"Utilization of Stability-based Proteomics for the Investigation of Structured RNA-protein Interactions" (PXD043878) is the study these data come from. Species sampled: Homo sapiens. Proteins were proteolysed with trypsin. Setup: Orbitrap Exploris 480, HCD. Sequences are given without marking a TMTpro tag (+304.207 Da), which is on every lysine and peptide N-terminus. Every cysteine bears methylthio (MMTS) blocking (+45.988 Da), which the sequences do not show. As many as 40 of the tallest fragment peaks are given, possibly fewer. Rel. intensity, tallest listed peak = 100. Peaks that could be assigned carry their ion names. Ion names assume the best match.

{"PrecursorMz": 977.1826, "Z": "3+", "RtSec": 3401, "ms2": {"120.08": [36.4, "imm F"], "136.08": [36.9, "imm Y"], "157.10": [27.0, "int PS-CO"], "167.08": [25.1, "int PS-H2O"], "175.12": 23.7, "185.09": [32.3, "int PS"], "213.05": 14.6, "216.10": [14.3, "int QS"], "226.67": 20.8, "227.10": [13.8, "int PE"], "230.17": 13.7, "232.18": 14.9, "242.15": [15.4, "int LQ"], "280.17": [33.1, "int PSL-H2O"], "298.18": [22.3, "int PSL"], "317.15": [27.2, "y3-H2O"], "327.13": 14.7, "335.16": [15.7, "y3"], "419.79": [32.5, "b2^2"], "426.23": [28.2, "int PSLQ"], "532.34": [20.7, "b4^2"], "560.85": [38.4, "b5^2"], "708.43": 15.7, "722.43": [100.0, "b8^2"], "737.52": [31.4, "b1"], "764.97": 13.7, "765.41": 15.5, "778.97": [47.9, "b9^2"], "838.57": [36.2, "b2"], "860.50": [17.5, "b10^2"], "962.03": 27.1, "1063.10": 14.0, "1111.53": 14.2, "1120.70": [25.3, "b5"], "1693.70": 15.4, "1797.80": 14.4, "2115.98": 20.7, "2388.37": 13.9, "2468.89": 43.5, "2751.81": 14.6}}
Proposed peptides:
#1 KTPQGPPEIYSDTQFPSLQST, fairly confident, 90%
Mods: only the fixed ones | Molecular formula: C119[13C]14H207N27[15N]4O42 | Precursor mass error: -3.6 ppm | Cleavages seen: 8 of 20 | Protein match: Protein CDV3 homolog (CDV3, Q9UKY7) | Residues: 181-201 | Species: Homo sapiens | Specificity: one end was not made by the enzyme | Order taken from the database: P3-Q4, P6-E8, S11-L18, Q19-T21